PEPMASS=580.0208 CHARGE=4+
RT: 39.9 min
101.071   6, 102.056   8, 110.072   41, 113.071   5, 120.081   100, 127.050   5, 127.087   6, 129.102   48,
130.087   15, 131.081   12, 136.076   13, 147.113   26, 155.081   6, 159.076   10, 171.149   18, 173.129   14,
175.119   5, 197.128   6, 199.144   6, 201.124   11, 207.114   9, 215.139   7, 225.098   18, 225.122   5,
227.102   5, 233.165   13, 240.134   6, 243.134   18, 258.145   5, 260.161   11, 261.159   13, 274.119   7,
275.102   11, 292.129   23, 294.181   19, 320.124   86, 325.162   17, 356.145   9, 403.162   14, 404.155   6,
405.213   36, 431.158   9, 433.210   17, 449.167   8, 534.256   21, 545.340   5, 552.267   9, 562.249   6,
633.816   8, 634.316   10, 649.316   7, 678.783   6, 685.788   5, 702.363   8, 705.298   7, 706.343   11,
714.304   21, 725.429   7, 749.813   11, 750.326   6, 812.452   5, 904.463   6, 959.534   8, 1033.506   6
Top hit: ASFNHFDK[Glutaryl]DHGGALGPEEFK
Assignment confidence: speculative
Runners-up: none
Measured neutral mass: 2316.054 Da
Annotation:
101.071   6 = ?, 102.056   8 = E immonium, 110.072   41 = H immonium, 113.071   5 = ?, 120.081   100 = F immonium, 127.050   5 = ?, 127.087   6 = internal GP-CO, 129.102   48 = y1-H2O,
130.087   15 = y1-NH3, 131.081   12 = a2, 136.076   13 = ?, 147.113   26 = y1, 155.081   6 = internal GP, 159.076   10 = b2, 171.149   18 = ?, 173.129   14 = ?,
175.119   5 = ?, 197.128   6 = ?, 199.144   6 = ?, 201.124   11 = ?, 207.114   9 = ?, 215.139   7 = ?, 225.098   18 = ?, 225.122   5 = ?,
227.102   5 = internal PE, 233.165   13 = ?, 240.134   6 = ?, 243.134   18 = ?, 258.145   5 = ?, 260.161   11 = ?, 261.159   13 = ?, 274.119   7 = ?,
275.102   11 = ?, 292.129   23 = ?, 294.181   19 = y2, 320.124   86 = ?, 325.162   17 = y5^2, 356.145   9 = internal PEE, 403.162   14 = b4-NH3, 404.155   6 = ?,
405.213   36 = y3-H2O, 431.158   9 = ?, 433.210   17 = ?, 449.167   8 = ?, 534.256   21 = y4-H2O, 545.340   5 = ?, 552.267   9 = y4, 562.249   6 = ?,
633.816   8 = ?, 634.316   10 = ?, 649.316   7 = y5, 678.783   6 = ?, 685.788   5 = b11^2, 702.363   8 = ?, 705.298   7 = b12-H2O^2, 706.343   11 = y6,
714.304   21 = b12^2, 725.429   7 = ?, 749.813   11 = b13^2, 750.326   6 = ?, 812.452   5 = ?, 904.463   6 = ?, 959.534   8 = ?, 1033.506   6 = ?

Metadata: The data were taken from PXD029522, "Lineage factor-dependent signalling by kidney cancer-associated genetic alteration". Origin (species): Homo sapiens. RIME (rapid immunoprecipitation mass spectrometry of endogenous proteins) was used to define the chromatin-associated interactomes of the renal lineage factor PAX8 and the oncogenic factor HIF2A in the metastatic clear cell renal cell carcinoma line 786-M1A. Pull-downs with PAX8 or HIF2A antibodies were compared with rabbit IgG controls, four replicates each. The sample: material: cells; health: clear cell renal cell carcinoma; treatment: anti-PAX8 pull-down. For digestion, trypsin was used. The mass spectrometer used was Q Exactive, with HCD as the fragmentation method.